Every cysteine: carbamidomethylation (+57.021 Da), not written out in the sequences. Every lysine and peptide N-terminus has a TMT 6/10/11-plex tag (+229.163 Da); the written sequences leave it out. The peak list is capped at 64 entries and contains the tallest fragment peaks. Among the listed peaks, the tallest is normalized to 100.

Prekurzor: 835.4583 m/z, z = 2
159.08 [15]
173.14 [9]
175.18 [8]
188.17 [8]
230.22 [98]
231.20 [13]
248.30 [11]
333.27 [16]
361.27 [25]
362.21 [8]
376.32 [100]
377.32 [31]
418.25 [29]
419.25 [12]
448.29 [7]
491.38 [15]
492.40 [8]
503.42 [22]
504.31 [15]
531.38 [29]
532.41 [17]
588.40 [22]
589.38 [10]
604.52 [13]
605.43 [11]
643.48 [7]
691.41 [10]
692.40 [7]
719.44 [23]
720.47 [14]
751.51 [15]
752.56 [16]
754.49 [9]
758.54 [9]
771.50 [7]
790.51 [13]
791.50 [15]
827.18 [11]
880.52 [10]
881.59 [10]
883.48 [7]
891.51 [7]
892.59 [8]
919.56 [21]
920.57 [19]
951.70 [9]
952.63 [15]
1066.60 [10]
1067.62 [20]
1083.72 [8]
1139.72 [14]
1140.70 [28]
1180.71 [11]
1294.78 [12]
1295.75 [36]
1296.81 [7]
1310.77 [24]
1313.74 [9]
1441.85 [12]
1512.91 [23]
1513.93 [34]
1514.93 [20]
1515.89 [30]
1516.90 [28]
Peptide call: MGIGMAEFLDK, 0.99
Molecular formula: C69[13C]8H126N14[15N]2O20S2
Mass error: +2.1 ppm
Share of listed intensity explained: 42%
Bond coverage: 10 of 10
Protein: Squalene synthase (FDFT1, P37268)
Residues: 150-160
Observed mass: 1668.902 Da
Residues whose order the peaks leave open: none
Annotation:
159.08 [15] = unassigned
173.14 [9] = unassigned
175.18 [8] = unassigned
188.17 [8] = unassigned
230.22 [98] = unassigned
231.20 [13] = unassigned
248.30 [11] = unassigned
333.27 [16] = a1
361.27 [25] = b1
362.21 [8] = b1 isotope
376.32 [100] = y1
377.32 [31] = y1 isotope
418.25 [29] = b2
419.25 [12] = unassigned
448.29 [7] = unassigned
491.38 [15] = y2
492.40 [8] = unassigned
503.42 [22] = a3
504.31 [15] = unassigned
531.38 [29] = b3
532.41 [17] = unassigned
588.40 [22] = b4
589.38 [10] = b4 isotope
604.52 [13] = y3
605.43 [11] = unassigned
643.48 [7] = unassigned
691.41 [10] = a5
692.40 [7] = unassigned
719.44 [23] = b5
720.47 [14] = b5 isotope
751.51 [15] = y4
752.56 [16] = unassigned
754.49 [9] = unassigned
758.54 [9] = unassigned
771.50 [7] = unassigned
790.51 [13] = b6
791.50 [15] = unassigned
827.18 [11] = unassigned
880.52 [10] = y5
881.59 [10] = unassigned
883.48 [7] = unassigned
891.51 [7] = a7
892.59 [8] = unassigned
919.56 [21] = b7
920.57 [19] = unassigned
951.70 [9] = y6
952.63 [15] = unassigned
1066.60 [10] = b8
1067.62 [20] = unassigned
1083.72 [8] = unassigned
1139.72 [14] = y8
1140.70 [28] = unassigned
1180.71 [11] = unassigned
1294.78 [12] = b10
1295.75 [36] = unassigned
1296.81 [7] = unassigned
1310.77 [24] = unassigned
1313.74 [9] = unassigned
1441.85 [12] = unassigned
1512.91 [23] = unassigned
1513.93 [34] = unassigned
1514.93 [20] = unassigned
1515.89 [30] = unassigned
1516.90 [28] = unassigned

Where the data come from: In terms of species, the sample is from Homo sapiens. Digestion enzyme: trypsin. Recorded with HCD fragmentation (instrument: Orbitrap Fusion). MS2 resolution: low (0.5 m/z tolerance).